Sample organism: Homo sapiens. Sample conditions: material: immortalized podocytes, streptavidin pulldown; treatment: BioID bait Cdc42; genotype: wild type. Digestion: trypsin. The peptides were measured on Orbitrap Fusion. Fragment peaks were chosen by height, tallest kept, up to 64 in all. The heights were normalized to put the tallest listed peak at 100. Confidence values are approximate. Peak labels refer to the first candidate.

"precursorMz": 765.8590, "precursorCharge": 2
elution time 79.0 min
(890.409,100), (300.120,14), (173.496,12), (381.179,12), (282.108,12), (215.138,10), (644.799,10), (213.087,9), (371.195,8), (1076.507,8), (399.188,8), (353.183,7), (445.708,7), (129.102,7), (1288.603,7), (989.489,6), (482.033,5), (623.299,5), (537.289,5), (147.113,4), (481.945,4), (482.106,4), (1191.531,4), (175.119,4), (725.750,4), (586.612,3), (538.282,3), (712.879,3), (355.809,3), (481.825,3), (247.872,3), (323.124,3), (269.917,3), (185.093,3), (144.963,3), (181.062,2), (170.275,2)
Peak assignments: {"y1": 175.12, "y7": 890.41, "y7^2+": 445.71, "y8": 989.49, "y9": 1076.51, "y10": 1191.53, "y11": 1288.60, "y11^2+": 644.80, "b6-H2O": 623.30, "a2": 215.14, "internal PD-CO": 185.09, "internal PD": 213.09, "internal PDS-H2O": 282.11, "internal PDS": 300.12, "internal PDSV": 399.19}
Hits:
- ELPDSVPQEC[Carboxymethyl]TVR (99%)
Formula: C63H103N17O25S
Precursor mass error: +0.2 ppm
Backbone bonds with an ion: 6 of 12
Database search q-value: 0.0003
Protein: Myoferlin (MYOF, Q9NZM1)
Position in protein: 1544-1556
Order not fixed by the main ion series: E1-L2, P7-V12